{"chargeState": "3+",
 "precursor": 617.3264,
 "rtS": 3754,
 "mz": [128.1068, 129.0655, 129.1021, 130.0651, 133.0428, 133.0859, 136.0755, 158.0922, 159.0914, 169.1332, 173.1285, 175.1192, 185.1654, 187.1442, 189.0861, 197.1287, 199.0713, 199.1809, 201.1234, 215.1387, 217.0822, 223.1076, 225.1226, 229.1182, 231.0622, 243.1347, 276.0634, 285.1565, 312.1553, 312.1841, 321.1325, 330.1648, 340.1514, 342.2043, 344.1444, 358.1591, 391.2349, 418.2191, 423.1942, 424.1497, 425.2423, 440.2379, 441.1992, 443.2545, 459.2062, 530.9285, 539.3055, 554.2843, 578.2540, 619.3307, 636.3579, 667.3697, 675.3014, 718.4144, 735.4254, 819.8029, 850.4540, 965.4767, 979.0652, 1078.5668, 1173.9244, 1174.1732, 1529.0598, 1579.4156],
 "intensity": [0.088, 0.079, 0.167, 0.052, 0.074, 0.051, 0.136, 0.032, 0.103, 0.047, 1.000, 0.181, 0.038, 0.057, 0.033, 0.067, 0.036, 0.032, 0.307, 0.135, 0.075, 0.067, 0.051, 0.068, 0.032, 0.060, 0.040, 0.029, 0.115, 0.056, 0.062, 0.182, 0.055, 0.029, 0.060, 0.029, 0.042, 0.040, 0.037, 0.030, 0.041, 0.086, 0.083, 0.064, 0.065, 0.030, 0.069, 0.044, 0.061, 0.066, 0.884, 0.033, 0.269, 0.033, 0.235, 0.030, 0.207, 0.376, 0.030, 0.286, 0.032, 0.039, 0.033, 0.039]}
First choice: TVELDTLLDDVPVQHR (very high)
Error: -0.4 ppm
Share of listed intensity explained: 72%
Bonds covered: 11 of 15
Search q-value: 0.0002
Organism: Elysia crispata
Measured neutral mass: 1848.957 Da
Residues whose order the peaks leave open: T1-V2, D5-L7, Q14-H15
Interpreted peaks: a2 (173.1285) | y5 (636.3579) | y8 (965.4767) | b2 (201.1234) | y9 (1078.5668) | y6 (735.4254) | y7 (850.4540) | b3 (330.1648) | y1 (175.1192) | internal TL (215.1387) | b3-18 (312.1553) | y3 (440.2379) | internal DT (217.0822) | y4 (539.3055) | internal VE (229.1182) | internal VP (197.1287) | y5-17 (619.3307) | internal ELDT (459.2062) | b4 (443.2545) | internal EL (243.1347) | internal LDD (344.1444) | internal TL-28 (187.1442) | internal ELD-18 (340.1514) | internal EL-18 (225.1226) | internal VP-28 (169.1332) | b4-18 (425.2423) | internal DT-18 (199.0713) | internal DT-28 (189.0861) | y1-17 (158.0922) | internal DD (231.0622) | internal ELD (358.1591) | internal VEL (342.2043)

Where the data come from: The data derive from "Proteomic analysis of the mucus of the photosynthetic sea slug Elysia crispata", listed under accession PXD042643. Species of origin: Elysia crispata. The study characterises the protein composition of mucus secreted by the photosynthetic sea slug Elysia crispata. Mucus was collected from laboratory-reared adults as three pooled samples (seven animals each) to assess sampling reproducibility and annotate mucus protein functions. Sample conditions: material: mucus; time: adult. The peptides result from digestion with trypsin. Which instrument and fragmentation? Q Exactive and HCD.